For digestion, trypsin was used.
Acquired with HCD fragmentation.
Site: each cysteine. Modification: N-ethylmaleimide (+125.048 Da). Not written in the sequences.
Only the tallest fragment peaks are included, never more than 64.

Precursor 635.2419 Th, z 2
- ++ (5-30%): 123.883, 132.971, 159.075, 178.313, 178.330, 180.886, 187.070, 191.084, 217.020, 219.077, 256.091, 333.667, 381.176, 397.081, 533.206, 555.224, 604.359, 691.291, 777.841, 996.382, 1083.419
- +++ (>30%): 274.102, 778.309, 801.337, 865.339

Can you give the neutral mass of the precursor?
(m/z − 1.00728) × 2 = 1268.469 Da.

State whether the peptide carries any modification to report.
Yes. What should be reported: oxidation on M8 and oxidation on M9.

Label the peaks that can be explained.
381.176 → y3 +M(ox)SK
691.291 → y5 +YM(ox)
778.309 → y6 +S
865.339 → y7 +S
996.382 → y8 +M
1083.419 → y9 +S
187.070 → b2 +DA
274.102 → b3 +S
801.337 → y7-CH4SO
533.206 → y9-H2O++
256.091 → b3-H2O
159.075 → a2
191.084 → int(SM-CO)
219.077 → int(SM)

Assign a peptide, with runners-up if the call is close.
DASMSSYM(ox)M(ox)SK
Match probability: 0.99

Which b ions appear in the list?
b2 and b3.

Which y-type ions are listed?
y3, y5, y6, y7, y8 and y9.

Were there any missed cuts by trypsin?
None.